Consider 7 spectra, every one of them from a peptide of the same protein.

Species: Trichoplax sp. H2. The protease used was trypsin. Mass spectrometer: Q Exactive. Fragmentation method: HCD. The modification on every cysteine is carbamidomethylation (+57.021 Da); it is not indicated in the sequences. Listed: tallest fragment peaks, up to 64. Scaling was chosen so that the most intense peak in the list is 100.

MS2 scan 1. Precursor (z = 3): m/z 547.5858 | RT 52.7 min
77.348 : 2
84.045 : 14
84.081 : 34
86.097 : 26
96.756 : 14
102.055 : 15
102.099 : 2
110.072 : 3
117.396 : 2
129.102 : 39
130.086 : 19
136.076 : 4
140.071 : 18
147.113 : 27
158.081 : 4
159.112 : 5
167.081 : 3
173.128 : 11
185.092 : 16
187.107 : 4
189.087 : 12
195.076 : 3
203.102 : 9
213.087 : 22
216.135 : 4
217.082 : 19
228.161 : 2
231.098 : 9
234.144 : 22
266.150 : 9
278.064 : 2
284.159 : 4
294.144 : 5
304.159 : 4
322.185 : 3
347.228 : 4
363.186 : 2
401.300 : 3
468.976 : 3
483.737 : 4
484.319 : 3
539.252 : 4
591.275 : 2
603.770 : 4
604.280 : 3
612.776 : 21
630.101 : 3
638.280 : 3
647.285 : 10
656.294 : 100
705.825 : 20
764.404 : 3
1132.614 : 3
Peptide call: ETVSEESDRTCLSK (secure, 99%)
Peak labels: 147.11 (y1); 234.14 (y2); 347.23 (y3); 764.40 (y6); 483.74 (y8^2+); 612.78 (y10^2+); 656.29 (y11^2+); 705.83 (y12^2+); 231.10 (b2); 129.10 (y1-18); 130.09 (y1-17); 216.14 (y2-18); 591.28 (y5-17); 539.25 (y9-18^2+); 603.77 (y10-18^2+); 647.29 (y11-18^2+); 213.09 (b2-18); 102.06 (a1); 203.10 (a2); 159.11 (VS-28 internal); 187.11 (VS internal); 189.09 (SE-28 internal); 217.08 (SE internal); 84.05 (imm E-18); 84.08 (imm K-17); 86.10 (imm L/I)

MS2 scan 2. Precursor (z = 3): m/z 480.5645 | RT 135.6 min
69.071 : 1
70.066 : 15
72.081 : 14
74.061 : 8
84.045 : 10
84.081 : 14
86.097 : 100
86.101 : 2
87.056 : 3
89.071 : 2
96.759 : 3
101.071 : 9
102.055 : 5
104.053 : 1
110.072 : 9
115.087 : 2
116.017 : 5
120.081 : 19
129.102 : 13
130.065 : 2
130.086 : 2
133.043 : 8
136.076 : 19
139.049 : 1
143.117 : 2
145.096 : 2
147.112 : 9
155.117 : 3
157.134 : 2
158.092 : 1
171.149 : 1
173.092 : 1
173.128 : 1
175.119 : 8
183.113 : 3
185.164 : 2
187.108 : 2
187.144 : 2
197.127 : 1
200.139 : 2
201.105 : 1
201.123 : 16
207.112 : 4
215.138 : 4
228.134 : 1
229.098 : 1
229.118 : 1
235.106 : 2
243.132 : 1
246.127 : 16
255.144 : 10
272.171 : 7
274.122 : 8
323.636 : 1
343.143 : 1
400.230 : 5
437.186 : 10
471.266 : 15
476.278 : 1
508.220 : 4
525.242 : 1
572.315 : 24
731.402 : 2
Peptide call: CLYACSLTAQPR (secure, 99%)
Peak labels: 175.12 (y1); 272.17 (y2); 400.23 (y3); 471.27 (y4); 572.32 (y5); 274.12 (b2); 437.19 (b3); 508.22 (b4); 158.09 (y1-17); 255.14 (y2-17); 133.04 (a1); 246.13 (a2); 145.10 (TA-28 internal); 173.09 (TA internal); 173.13 (SL-28 internal); 183.11 (SL-18 internal); 187.14 (LT-28 internal); 197.13 (LT-18 internal); 201.12 (SL internal); 207.11 (YA-28 internal); 215.14 (LT internal); 235.11 (YA internal); 70.07 (imm P); 74.06 (imm T); 84.05 (imm Q-17); 86.10 (imm L/I); 101.07 (imm Q); 136.08 (imm Y)

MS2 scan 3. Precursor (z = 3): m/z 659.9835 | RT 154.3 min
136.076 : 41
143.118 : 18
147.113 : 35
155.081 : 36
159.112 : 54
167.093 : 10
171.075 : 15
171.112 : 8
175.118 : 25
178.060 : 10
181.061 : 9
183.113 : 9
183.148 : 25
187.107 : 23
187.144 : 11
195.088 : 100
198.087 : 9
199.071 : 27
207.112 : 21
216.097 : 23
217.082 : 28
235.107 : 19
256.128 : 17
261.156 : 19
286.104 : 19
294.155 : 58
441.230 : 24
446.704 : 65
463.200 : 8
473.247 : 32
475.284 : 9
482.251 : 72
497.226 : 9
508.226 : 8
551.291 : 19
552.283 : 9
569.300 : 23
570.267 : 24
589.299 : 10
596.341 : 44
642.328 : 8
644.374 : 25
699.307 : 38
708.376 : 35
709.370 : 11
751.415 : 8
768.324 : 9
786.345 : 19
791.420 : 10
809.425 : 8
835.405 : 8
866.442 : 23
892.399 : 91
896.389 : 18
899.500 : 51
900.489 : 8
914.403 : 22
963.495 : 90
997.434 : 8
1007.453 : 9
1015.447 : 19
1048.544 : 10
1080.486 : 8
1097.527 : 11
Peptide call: GHVFEESQTPGTPM(+15.99)FAVK (secure, 99%)
Peak labels: 147.11 (y1); 159.11 (y3^2+); 708.38 (y6); 809.43 (y7); 866.44 (y8); 963.50 (y9); 482.25 (y9^2+); 195.09 (b2); 294.16 (b3); 441.23 (b4); 570.27 (b5); 699.31 (b6); 786.35 (b7); 914.40 (b8); 1015.45 (b9); 508.23 (b9^2+); 644.37 (y6-64); 791.42 (y7-18); 899.50 (y9-64); 473.25 (y9-18^2+); 768.32 (b7-18); 896.39 (b8-18); 997.43 (b9-18); 167.09 (a2); 143.12 (AV-28 internal); 155.08 (PG internal); 171.11 (AV internal); 198.09 (SQ-18 internal); 199.07 (ES-18 internal); 216.10 (SQ internal); 217.08 (ES internal); 256.13 (TPG internal); 463.20 (PM(+15.99)FA internal)

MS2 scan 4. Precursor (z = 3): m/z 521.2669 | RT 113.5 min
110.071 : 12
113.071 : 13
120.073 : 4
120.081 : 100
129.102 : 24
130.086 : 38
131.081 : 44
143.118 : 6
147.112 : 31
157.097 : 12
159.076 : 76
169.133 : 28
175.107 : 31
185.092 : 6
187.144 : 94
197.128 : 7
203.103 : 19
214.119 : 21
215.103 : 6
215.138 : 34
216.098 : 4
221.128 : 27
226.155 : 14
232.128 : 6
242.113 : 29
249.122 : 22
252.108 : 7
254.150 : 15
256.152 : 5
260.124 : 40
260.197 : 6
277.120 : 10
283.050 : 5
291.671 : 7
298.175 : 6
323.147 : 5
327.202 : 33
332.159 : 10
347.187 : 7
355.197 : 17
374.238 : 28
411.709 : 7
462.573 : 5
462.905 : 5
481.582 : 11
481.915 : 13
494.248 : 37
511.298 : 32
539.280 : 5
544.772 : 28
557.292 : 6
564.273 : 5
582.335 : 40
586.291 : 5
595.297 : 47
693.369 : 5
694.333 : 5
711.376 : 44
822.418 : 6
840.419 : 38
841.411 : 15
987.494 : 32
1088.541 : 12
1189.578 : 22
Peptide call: TGTITTFEEAHNLK (secure, 99%)
Peak labels: 147.11 (y1); 260.20 (y2); 374.24 (y3); 511.30 (y4); 256.15 (y4^2+); 582.34 (y5); 291.67 (y5^2+); 711.38 (y6); 840.42 (y7); 987.49 (y8); 494.25 (y8^2+); 1088.54 (y9); 544.77 (y9^2+); 1189.58 (y10); 595.30 (y10^2+); 159.08 (b2); 260.12 (b3); 129.10 (y1-18); 130.09 (y1-17); 693.37 (y6-18); 347.19 (y6-18^2+); 411.71 (y7-18^2+); 586.29 (y10-18^2+); 242.11 (b3-18); 355.20 (b4-18); 557.29 (b6-18); 131.08 (a2); 232.13 (a3); 175.11 (TT-28 internal); 185.09 (TT-18 internal); 187.14 (TI-28 internal); 197.13 (TI-18 internal); 203.10 (TT internal); 215.14 (TI internal); 221.13 (TF-28 internal); 249.12 (TF internal); 252.11 (HN internal); 277.12 (FE internal); 323.15 (AHN internal); 110.07 (imm H); 120.08 (imm F)

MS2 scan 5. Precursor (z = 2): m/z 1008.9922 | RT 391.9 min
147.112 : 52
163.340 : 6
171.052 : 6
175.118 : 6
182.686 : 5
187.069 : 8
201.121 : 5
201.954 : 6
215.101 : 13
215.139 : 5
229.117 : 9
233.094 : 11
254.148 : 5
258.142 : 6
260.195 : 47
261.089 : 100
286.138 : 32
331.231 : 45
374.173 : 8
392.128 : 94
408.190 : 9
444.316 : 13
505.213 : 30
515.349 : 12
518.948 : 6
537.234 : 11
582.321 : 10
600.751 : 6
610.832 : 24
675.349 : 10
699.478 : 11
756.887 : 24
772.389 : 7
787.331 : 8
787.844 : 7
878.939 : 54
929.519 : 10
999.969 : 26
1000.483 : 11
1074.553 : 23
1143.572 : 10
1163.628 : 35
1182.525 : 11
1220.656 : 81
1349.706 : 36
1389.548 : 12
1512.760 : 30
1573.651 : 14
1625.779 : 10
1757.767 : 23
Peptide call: MEMLYEGPHDDALALAIK (secure, 99%)
Peak labels: 147.11 (y1); 260.20 (y2); 331.23 (y3); 444.32 (y4); 515.35 (y5); 699.48 (y7); 929.52 (y9); 1163.63 (y11); 582.32 (y11^2+); 1220.66 (y12); 610.83 (y12^2+); 1349.71 (y13); 675.35 (y13^2+); 1512.76 (y14); 756.89 (y14^2+); 878.94 (y16^2+); 261.09 (b2); 392.13 (b3); 505.21 (b4); 1389.55 (b12); 1573.65 (b14); 787.33 (b14^2+); 1757.77 (b16); 233.09 (a2); 999.97 (prec-18^2+); 1000.48 (prec-17^2+); 187.07 (EG internal); 374.17 (EML internal); 408.19 (MLY internal); 537.23 (EMLY internal)

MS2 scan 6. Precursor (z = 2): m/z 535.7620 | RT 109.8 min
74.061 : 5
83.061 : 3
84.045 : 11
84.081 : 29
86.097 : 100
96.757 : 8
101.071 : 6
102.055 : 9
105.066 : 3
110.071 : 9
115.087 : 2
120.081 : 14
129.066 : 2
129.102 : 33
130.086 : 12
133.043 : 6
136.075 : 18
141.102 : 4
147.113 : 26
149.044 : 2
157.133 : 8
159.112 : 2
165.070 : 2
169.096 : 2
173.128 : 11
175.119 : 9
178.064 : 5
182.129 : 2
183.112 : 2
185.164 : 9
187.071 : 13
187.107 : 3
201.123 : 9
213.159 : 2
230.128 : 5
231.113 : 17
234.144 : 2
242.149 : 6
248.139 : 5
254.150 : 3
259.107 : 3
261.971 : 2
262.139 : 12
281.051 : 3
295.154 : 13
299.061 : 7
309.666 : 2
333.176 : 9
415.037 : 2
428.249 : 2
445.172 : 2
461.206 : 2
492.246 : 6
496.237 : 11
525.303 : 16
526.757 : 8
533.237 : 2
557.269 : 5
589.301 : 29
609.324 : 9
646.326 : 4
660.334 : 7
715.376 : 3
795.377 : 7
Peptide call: QFGEIYADK (secure, 99%)
Peak labels: 147.11 (y1); 262.14 (y2); 333.18 (y3); 496.24 (y4); 609.32 (y5); 795.38 (y7); 129.10 (y1-18); 130.09 (y1-17); 259.11 (b2-17); 445.17 (b4-17); 557.27 (b5-18); 101.07 (a1); 248.14 (a2); 526.76 (prec-18^2+); 187.07 (GE internal); 84.05 (imm E-18); 84.08 (imm K-17); 86.10 (imm L/I); 102.06 (imm E); 120.08 (imm F); 136.08 (imm Y)
Probable second peptide in the scan: M(+15.99)QKEIVSLAPPTM(+15.99)K (3+, m/z 535.62): 492.25 (y4); 533.24 (b4); 589.30 (y5); 660.33 (y6)

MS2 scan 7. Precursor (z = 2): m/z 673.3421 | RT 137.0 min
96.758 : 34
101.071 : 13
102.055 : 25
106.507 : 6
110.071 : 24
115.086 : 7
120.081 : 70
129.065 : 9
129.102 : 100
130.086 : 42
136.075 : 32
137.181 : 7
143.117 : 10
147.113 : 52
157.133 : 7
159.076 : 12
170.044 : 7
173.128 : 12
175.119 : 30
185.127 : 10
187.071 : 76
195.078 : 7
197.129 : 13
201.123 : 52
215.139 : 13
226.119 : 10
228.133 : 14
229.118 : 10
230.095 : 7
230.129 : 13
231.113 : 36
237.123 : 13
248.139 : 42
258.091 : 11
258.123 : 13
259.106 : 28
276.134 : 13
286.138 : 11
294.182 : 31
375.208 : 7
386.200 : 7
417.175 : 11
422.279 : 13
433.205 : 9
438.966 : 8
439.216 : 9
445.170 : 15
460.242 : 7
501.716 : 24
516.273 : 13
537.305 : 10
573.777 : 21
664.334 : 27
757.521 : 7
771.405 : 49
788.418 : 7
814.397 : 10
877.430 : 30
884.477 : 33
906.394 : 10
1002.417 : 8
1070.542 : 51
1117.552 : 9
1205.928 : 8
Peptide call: QFGEIYADKFK (secure, 99%)
Peak labels: 147.11 (y1); 294.18 (y2); 422.28 (y3); 537.31 (y4); 771.41 (y6); 386.20 (y6^2+); 884.48 (y7); 1070.54 (y9); 276.13 (b2); 129.10 (y1-18); 130.09 (y1-17); 258.12 (b2-18); 259.11 (b2-17); 445.17 (b4-17); 906.39 (b8-18); 101.07 (a1); 248.14 (a2); 664.33 (prec-18^2+); 159.08 (GE-28 internal); 187.07 (GE internal); 102.06 (imm E); 120.08 (imm F); 136.08 (imm Y)

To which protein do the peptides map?
Tr-type G domain-containing protein (TRIADDRAFT_37398, B3RSP1, Trichoplax adhaerens).

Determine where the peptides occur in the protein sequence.
QFGEIYADK (214-222), QFGEIYADKFK (214-224), MEMLYEGPHDDALALAIK (339-356), TGTITTFEEAHNLK (452-465), ETVSEESDRTCLSK (551-564), CLYACSLTAQPR (698-709), GHVFEESQTPGTPMFAVK (738-755).

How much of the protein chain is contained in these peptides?
Out of 828 residues, 87; that is 11%.